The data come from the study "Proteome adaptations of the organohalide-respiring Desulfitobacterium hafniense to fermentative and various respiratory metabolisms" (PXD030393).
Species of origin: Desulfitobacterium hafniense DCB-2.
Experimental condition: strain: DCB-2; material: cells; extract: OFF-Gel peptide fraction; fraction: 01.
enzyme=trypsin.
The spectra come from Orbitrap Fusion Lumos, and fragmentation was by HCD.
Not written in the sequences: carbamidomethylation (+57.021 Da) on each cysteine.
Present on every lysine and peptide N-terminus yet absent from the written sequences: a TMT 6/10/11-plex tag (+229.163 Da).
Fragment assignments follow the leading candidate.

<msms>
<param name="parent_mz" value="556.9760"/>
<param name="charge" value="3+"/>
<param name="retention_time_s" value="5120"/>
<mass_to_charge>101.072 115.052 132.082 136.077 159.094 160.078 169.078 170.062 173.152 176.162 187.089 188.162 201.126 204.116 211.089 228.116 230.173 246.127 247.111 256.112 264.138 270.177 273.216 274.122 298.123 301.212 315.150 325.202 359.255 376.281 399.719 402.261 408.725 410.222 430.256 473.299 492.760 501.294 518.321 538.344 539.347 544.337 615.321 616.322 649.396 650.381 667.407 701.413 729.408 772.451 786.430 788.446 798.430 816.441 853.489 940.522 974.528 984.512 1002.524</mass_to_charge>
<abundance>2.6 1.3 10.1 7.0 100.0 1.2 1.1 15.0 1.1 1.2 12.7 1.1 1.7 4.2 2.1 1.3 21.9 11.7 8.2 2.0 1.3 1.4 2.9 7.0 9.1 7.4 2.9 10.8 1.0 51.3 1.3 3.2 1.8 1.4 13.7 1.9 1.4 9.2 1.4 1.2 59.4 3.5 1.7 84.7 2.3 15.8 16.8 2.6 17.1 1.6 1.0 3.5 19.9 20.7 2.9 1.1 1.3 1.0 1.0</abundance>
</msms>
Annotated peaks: 101.07 imm Q | 136.08 imm Y | 159.09 imm W | 201.13 int IS | 230.17 whole tag | 246.13 int SW-CO | 256.11 int SW-H2O | 270.18 y2++ | 273.22 a1+ | 274.12 int SW | 301.21 b1+ | 315.15 int WQ | 359.26 y1-NH3+ | 376.28 y1+ | 402.26 a2+ | 430.26 b2+ | 473.30 a3+ | 501.29 b3+ | 539.35 y2+ | 616.32 b4+ | 649.40 y3-H2O+ | 650.38 y3-NH3+ | 667.41 y3+ | 701.41 a5+ | 729.41 b5+ | 788.45 a6+ | 798.43 b6-H2O+ | 816.44 b6+ | 853.49 y4+ | 940.52 y5+ | 974.53 a7+ | 984.51 b7-H2O+ | 1002.52 b7+
Potential peptides: {"AEADISWQYK": "confident"}
PTMs: only the fixed ones
Chemical formula: C71[13C]8H119N15[15N]2O22
Theoretical neutral mass: 1667.8925 Da
Precursor mass error: +8.2 ppm
Share of listed intensity explained: 84%
Bond coverage: 9 of 9
Protein: Rhodanese domain protein (Dhaf_3866, B8FS94)
Protein positions: 39-48
Taxon: Desulfitobacterium hafniense
Neutral mass: 1667.906 Da